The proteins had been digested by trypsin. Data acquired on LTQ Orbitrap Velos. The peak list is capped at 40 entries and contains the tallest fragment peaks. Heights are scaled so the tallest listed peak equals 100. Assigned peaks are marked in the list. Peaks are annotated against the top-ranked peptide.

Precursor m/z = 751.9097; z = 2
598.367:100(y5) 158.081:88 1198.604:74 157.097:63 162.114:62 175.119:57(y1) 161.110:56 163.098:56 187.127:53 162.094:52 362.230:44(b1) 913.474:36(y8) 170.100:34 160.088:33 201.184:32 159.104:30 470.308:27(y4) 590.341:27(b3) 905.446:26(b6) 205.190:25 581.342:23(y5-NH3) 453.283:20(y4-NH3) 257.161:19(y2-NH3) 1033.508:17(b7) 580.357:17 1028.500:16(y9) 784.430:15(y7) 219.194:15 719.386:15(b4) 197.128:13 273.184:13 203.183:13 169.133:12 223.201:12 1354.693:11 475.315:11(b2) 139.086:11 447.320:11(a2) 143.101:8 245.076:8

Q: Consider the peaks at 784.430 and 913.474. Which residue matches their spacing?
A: The difference is 129.044, which corresponds to glutamate (E), residue mass 129.043.

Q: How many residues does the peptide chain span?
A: The peptide has 11 residues.

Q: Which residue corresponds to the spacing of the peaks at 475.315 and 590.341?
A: For a gap of 115.026, the match is aspartate (D), with residue mass 115.027.

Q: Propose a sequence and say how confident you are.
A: (itraq8)-GIDEADQPVVR
Est. probability: 0.99

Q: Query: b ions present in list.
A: b1, b2, b3, b4, b6 and b7.